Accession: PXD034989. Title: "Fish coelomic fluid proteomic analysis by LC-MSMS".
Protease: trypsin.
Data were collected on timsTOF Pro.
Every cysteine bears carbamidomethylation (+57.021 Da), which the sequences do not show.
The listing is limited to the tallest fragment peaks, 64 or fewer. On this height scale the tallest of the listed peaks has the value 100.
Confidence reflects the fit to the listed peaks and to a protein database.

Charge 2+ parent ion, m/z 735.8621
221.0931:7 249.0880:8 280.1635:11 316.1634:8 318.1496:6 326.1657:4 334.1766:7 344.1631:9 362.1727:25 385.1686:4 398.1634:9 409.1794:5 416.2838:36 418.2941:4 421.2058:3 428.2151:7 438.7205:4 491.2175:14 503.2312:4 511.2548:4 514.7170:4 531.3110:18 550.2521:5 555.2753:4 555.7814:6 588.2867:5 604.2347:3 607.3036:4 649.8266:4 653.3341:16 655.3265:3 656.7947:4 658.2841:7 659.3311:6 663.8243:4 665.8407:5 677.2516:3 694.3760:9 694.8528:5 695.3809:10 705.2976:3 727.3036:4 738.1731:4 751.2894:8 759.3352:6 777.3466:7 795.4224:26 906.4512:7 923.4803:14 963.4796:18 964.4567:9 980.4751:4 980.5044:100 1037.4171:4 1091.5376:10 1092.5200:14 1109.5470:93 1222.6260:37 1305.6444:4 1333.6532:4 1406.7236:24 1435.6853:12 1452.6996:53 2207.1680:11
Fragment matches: y9 980.5044; y10 1109.5470; y11 1222.6260; y4 416.2838; y7 795.4224; b3 362.1727; y9-NH3 963.4796; y5 531.3110; y12-H2O²⁺ 653.3341; b4 491.2175; y8 923.4803; y10-NH3 1092.5200; y10-H2O 1091.5376; b3-H2O 344.1631; y6 694.3760; b2 249.0880; b6-H2O 658.2841; b7 777.3466; a2 221.0931; internal IEGQ 428.2151; a3 334.1766; y8-NH3 906.4512; y10²⁺ isotope 555.7814; b7-H2O 759.3352; y10²⁺ 555.2753; b9-H2O 1037.4171
Call: M[Oxidation]TIEGQTYDGIVK
P(correct): 99%
Next best: none found
Formula: C63H103N15O23S
Calculated monoisotopic mass: 1469.7072 Da
Matched intensity: 65%
Backbone bonds with an ion: 8 of 12
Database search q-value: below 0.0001
Protein: Inter-alpha-trypsin inhibitor heavy chain H3-like (LOC110494030, A0A8C7VP41)
Protein positions: 81-93
Measured neutral mass: 1469.710 Da
Order not shown by the fragments: M1-T2, G10-K13